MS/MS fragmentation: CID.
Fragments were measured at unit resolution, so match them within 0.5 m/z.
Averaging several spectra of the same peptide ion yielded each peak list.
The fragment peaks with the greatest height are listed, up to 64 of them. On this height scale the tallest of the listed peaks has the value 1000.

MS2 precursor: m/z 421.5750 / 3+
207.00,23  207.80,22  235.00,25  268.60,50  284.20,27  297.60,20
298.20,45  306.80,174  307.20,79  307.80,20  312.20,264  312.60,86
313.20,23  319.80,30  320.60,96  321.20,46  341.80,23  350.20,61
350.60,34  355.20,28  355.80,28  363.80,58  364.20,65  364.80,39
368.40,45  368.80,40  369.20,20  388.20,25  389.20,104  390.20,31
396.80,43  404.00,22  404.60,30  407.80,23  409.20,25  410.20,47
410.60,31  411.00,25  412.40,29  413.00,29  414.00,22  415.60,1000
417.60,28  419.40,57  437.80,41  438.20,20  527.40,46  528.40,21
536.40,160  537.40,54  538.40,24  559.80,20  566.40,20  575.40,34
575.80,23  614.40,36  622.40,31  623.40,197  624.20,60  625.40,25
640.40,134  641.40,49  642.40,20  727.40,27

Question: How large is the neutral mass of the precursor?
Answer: Evaluating 3 × (m/z − 1.00728) gives 1261.703 Da.

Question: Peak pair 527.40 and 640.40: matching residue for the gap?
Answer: Gap of 113.00 observed, consistent with residue mass 113.08 for leucine or isoleucine (L/I).

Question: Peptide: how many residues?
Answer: Length: 11 residues.

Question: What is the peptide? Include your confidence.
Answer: LKDLGLSFNQK
Reliability: near certain, 99%

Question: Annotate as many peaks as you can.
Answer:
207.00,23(?)  207.80,22(?)  235.00,25(?)  268.60,50(?)  284.20,27(?)  297.60,20(?)
298.20,45(?)  306.80,174(?)  307.20,79(?)  307.80,20(?)  312.20,264(y5 2+)  312.60,86(?)
313.20,23(?)  319.80,30(?)  320.60,96(b6 2+)  321.20,46(?)  341.80,23(?)  350.20,61(?)
350.60,34(?)  355.20,28(?)  355.80,28(?)  363.80,58(?)  364.20,65(?)  364.80,39(?)
368.40,45(?)  368.80,40(?)  369.20,20(?)  388.20,25(?)  389.20,104(y3)  390.20,31(y3 13C)
396.80,43(?)  404.00,22(?)  404.60,30(?)  407.80,23(?)  409.20,25(?)  410.20,47(?)
410.60,31(?)  411.00,25(?)  412.40,29(?)  413.00,29(?)  414.00,22(?)  415.60,1000(prec-H2O 3+)
417.60,28(?)  419.40,57(?)  437.80,41(?)  438.20,20(?)  527.40,46(b5)  528.40,21(b5 13C)
536.40,160(y4)  537.40,54(y4 13C)  538.40,24(?)  559.80,20(?)  566.40,20(?)  575.40,34(?)
575.80,23(?)  614.40,36(?)  622.40,31(?)  623.40,197(y5)  624.20,60(?)  625.40,25(?)
640.40,134(b6)  641.40,49(b6 13C)  642.40,20(?)  727.40,27(?)

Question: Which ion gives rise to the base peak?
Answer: That peak, m/z 415.60, is prec-H2O 3+: the whole peptide after loss of water.

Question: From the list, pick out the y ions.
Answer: y3, y4 and y5.

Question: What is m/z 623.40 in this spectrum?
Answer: m/z 623.40 = y5; the last 5 residues (SFNQK), charge 1+.

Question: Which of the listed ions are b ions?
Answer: b5 and b6.